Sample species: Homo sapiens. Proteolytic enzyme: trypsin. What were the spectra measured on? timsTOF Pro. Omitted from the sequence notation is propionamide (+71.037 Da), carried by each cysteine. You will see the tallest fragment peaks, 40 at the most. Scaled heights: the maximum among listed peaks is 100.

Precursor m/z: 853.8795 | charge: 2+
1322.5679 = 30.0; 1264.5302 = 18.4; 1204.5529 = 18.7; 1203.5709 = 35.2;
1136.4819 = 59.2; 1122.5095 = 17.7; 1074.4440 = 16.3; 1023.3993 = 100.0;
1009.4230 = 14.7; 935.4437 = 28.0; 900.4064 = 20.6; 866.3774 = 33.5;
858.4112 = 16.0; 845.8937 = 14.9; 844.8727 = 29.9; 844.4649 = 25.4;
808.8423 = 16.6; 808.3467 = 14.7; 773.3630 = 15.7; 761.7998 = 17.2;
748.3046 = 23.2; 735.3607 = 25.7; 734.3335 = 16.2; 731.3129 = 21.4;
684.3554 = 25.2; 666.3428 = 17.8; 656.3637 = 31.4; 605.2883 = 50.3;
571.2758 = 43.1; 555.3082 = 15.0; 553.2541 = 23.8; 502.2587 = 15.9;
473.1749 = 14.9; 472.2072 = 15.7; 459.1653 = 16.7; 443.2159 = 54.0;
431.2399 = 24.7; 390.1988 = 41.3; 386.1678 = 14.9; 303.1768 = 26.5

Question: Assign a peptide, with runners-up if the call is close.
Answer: VLDDQLCDECQGAR (99%)

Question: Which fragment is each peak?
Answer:
303.1768 y(3)+
431.2399 y(4)+
443.2159 b(4)+
472.2072 int. LDDQ
553.2541 b(5)-H2O+
571.2758 b(5)+
605.2883 y(5)+
656.3637 a(6)+
666.3428 b(6)-H2O+
684.3554 b(6)+
734.3335 y(6)+
844.8727 parent-H2O++
858.4112 b(7)+
1023.3993 y(8)+
1136.4819 y(9)+
1264.5302 y(10)+

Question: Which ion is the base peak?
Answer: For m/z 1023.3993, the assignment is y(8)+: the last 8 residues (CDECQGAR), charge 1+.

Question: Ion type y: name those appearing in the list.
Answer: y3, y4, y5, y6, y8, y9 and y10.

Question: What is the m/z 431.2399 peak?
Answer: At m/z 431.2399: y(4)+, corresponding to the last 4 residues (QGAR), charge 1+.

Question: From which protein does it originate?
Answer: Cytoplasmic polyadenylation element-binding protein 4 (CPEB4, Q17RY0), residues 661 to 674.